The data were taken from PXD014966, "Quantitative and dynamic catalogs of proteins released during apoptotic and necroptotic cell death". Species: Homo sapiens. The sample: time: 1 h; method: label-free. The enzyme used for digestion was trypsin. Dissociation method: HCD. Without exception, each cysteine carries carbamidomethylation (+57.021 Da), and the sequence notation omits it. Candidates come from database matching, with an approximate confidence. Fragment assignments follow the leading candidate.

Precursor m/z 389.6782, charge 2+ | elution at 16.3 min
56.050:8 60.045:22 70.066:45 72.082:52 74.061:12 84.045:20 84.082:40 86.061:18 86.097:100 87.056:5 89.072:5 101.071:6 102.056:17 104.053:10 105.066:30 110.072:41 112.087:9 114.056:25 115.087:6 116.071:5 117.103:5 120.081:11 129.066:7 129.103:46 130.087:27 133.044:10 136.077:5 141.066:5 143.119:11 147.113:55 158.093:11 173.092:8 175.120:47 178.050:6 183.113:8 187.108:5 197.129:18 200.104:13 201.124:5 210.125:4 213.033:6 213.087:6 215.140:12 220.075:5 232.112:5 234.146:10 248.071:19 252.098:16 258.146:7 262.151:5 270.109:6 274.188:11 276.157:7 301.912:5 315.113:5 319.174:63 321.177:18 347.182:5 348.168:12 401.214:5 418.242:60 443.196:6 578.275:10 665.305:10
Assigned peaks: 60.045 (immonium S); 72.082 (immonium V); 86.061 (a1); 112.087 (immonium R-NH3); 114.056 (b1); 133.044 (immonium C(cam)); 158.093 (y1-NH3); 173.092 (a2); 175.120 (y1); 262.151 (y2); 319.174 (y3); 401.214 (y4-NH3); 418.242 (y4); 578.275 (y5); 665.305 (y6)
Best hit: [+42.0106]-ASCVGSR (confidence 99%)
Mods: acetylation on the N-terminus; Chemical formula: C29H51N11O12S; Error: -2.7 ppm; Explained intensity: 32%; Protein match: Phosphatidylserine synthase 1 (PTDSS1, P48651); Residues: 2-8; Protein's organism: Homo sapiens